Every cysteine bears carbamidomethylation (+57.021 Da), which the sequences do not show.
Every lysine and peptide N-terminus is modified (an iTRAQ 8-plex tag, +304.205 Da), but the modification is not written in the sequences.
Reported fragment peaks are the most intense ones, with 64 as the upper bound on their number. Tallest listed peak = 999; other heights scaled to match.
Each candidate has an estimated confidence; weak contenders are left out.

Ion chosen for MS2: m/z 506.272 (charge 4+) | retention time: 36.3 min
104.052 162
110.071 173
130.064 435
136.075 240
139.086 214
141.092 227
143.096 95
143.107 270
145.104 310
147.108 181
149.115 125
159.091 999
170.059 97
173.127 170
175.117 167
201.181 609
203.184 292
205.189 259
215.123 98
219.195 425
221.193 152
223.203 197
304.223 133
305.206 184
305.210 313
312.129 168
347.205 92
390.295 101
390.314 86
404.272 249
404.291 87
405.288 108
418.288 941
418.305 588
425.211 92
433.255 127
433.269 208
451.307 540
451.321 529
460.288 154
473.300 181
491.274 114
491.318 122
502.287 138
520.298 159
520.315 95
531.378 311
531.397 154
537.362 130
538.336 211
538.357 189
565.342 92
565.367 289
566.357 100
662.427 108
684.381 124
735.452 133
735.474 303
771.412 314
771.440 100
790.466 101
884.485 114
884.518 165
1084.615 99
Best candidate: QSMWTSIISSHLATR (very high, 99%)
Molecular formula: C81[13C]7H144N25[15N]O26S
Theoretical neutral mass: 2021.0671 Da
Intensity explained: 21%
Bonds covered: 9 of 14
Protein match: Dihydropteridine reductase (QDPR, A0ABI7Z0V0)
Residues: 108-122
Protein's organism: Felis catus
Order not shown by the fragments: M3-T5, S6-I7, S10-H11, A13-T14
Annotated peaks: 104.052 (Imm-M) | 110.071 (Imm-H) | 159.091 (Imm-W) | 175.117 (y(1)) | 312.129 (int(SSH)) | 347.205 (y(3)) | 433.269 (b(1)) | 460.288 (y(4)) | 502.287 (b(2)-H2O) | 520.298 (b(2)) | 684.381 (y(6)) | 771.412 (y(7)) | 884.485 (y(8)) | 1084.615 (y(10))

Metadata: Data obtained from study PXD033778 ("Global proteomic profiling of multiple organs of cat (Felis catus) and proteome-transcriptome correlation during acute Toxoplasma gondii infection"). Sampled organism(s): Felis catus. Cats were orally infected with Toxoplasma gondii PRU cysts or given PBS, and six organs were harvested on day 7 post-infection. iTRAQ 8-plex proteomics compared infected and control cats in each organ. Experimental condition: time: 7 days post-infection. The enzyme used for digestion was trypsin. Which instrument? TripleTOF 5600.